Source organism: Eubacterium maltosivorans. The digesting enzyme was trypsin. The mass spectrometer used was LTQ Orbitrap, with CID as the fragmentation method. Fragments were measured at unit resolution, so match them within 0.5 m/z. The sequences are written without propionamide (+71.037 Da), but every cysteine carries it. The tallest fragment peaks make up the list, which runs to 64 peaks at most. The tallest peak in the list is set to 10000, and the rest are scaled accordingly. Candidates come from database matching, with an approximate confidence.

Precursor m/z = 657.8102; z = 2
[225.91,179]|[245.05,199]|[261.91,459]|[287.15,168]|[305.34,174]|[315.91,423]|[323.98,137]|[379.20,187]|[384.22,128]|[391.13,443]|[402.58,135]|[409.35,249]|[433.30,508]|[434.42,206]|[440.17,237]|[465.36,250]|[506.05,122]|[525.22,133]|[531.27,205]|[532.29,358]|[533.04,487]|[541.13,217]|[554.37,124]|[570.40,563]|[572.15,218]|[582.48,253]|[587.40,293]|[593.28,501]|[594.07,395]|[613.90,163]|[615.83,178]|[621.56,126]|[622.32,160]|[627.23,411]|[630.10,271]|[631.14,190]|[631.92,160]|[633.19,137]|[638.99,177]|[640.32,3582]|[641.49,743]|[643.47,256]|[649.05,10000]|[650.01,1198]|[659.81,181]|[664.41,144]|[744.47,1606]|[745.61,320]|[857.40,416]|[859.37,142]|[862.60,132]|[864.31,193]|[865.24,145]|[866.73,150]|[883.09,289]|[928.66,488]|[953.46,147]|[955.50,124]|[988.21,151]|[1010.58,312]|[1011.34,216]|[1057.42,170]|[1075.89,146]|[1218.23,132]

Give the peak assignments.
y5 (433.30) | y6 +H (570.40) | y7 +C (744.47) | y8 +I (857.40) | y9 +A (928.66) | b10 (1010.58) | b5-H2O (440.17) | parent-H2O++ (649.05) | y5 isotope (434.42) | y7 isotope (745.61)

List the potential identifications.
  EGAEAICHGATGK (confidence 99%)

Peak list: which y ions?
y5, y6, y7, y8 and y9.